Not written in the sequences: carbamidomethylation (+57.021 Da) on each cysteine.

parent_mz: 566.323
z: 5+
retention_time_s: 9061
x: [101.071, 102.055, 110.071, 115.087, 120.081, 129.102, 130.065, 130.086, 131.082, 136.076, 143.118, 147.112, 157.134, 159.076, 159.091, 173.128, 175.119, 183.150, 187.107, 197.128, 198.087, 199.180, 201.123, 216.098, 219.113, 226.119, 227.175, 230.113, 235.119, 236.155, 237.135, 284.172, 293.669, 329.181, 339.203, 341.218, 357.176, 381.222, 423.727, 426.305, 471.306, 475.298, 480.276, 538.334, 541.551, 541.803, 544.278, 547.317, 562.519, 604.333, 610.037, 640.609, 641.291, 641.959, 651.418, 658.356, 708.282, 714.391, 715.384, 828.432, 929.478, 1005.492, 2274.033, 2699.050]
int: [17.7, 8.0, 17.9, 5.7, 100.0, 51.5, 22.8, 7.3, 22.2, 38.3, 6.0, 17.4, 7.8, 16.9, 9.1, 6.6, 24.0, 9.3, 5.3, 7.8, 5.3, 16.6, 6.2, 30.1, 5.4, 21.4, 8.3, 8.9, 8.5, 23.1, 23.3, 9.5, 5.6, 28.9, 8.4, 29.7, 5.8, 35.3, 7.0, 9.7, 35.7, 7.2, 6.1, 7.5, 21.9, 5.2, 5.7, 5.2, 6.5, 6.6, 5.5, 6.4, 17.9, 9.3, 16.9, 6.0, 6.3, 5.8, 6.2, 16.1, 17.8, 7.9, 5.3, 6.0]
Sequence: IKAIPQLQGYLRSVFALTNGIYPHK
ID confidence: strong
PTMs: none
Backbone bonds with an ion: 10 of 24
Protein: Large ribosomal subunit protein eL6 (RPL6, Q02878)
Residues: 261-285
Organism: Homo sapiens
Order not fixed by the main ion series: I1-I4, P5-Q6, L7-G9, Y10-L17, G20-I21
What each peak is:
  101.071 imm(Q)
  110.071 imm(H)
  120.081 imm(F)
  129.102 y1-H2O
  130.086 y1-NH3
  136.076 imm(Y)
  147.112 y1
  284.172 y2
  329.181 internal LTN
  339.203 internal IPQ
  381.222 y3
  426.305 b4
  475.298 b9^2+
  544.278 y4
  651.418 b6
  714.391 y6
  715.384 y13-NH3^2+
  828.432 y7
  929.478 y8

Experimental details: Origin (species): Homo sapiens. Sample details: strain: primary erythroid progenitor (CFU-E) cells; material: whole cell lysate; clinical group: healthy donor; treatment: unstimulated, growth factor deprived; method: label-free LC-MS/MS, Q Exactive. The digest was prepared with trypsin. Fragmented by HCD.